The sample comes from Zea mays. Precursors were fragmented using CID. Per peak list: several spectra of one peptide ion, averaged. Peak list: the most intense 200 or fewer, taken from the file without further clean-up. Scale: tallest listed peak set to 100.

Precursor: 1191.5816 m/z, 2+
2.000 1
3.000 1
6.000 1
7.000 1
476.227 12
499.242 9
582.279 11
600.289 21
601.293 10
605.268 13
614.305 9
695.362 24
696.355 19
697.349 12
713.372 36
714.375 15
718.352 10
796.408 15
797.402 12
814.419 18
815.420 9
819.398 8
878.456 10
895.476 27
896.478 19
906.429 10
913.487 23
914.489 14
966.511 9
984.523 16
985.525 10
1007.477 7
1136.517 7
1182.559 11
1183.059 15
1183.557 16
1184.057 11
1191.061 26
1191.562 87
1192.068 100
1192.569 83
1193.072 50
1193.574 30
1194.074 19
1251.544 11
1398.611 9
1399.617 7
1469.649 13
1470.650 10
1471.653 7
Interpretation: VVDANTITVAFDETSTLEDVDK
Assignment confidence: high
Mods: none; Calculated mass: 2381.1486 Da; Explained intensity: 90%; Cleavages seen: 14 of 21; Residues the ladder does not order: V1-N5, D19-K22
Matched peaks: 1192.068 (p(2+)+i) | 1191.562 (p(2+)) | 1192.569 (p(2+)+2i) | 1193.072 (p(2+)+3i) | 713.372 (b7) | 895.476 (b9-H2O) | 695.362 (b7-H2O) | 913.487 (b9) | 600.289 (b6) | 696.355 (b7-H2O+i) | 896.478 (b9-H2O+i) | 814.419 (b8) | 984.523 (b10) | 1183.557 (p-H2O(2+)+2i) | 714.375 (b7+i) | 796.408 (b8-H2O) | 1183.059 (p-H2O(2+)+i) | 914.489 (b9+i) | 605.268 (y5) | 1469.649 (y13) | 697.349 (b7-H2O+2i) | 476.227 (y4) | 797.402 (b8-H2O+i) | 582.279 (b6-H2O) | 1184.057 (p-H2O(2+)+3i) | 1251.544 (y11) | 1182.559 (p-H2O(2+)) | 985.525 (b10+i) | 718.352 (y6) | 906.429 (y8) | 601.293 (b6+i) | 1470.650 (y13+i) | 815.420 (b8+i) | 499.242 (b5) | 1398.611 (y12) | 966.511 (b10-H2O) | 819.398 (y7) | 1007.477 (y9) | 1399.617 (y12+i) | 1471.653 (y13+2i) | 1136.517 (y10)